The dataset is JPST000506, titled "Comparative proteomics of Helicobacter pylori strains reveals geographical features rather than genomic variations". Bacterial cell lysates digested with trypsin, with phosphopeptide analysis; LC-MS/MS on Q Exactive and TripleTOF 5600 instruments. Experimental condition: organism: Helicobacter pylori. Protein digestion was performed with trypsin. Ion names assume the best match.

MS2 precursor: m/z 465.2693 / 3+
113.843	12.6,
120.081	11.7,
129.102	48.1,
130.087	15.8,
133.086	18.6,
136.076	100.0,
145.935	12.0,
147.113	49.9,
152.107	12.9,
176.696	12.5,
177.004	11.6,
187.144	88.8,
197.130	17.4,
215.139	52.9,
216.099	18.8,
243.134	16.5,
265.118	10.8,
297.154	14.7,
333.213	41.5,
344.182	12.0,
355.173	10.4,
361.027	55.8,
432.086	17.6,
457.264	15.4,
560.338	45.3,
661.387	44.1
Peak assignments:
m/z 147.11: y1 +K
m/z 333.21: y3 +SV
m/z 560.34: y5 +NL
m/z 661.39: y6 +T
m/z 215.14: b2 +LT
m/z 457.26: b4 +LE
m/z 129.10: y1-18
m/z 130.09: y1-17
m/z 197.13: b2-18
m/z 187.14: a2
m/z 216.10: internal-TN
m/z 243.13: internal-LE
m/z 344.18: internal-TLE
m/z 136.08: Imm-Y
Peptide: LTLEYLTNLSVK
Probability correct: 0.99
Chemical formula: C64H108N14O20 | Calculated mass: 1392.7864 Da | Precursor error: -0.3 ppm | Share of listed intensity explained: 74% | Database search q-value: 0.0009